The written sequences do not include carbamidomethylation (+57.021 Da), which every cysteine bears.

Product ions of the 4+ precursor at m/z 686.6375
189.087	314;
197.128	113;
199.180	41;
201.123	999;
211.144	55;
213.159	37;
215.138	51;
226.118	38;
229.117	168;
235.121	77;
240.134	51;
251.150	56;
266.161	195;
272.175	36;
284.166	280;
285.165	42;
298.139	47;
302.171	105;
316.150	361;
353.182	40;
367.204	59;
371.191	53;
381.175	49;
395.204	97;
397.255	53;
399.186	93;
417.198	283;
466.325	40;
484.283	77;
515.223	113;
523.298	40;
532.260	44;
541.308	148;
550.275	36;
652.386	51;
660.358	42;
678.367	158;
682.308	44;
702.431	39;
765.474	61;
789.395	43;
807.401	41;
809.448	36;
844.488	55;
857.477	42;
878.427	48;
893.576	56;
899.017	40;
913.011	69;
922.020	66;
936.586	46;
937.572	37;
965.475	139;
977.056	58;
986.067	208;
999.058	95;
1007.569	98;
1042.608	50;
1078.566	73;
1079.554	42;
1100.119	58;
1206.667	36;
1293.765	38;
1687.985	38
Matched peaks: no ion series assigned
Call: unknown

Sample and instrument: Proteins were subjected to digestion with trypsin. Precursor fragmentation: HCD.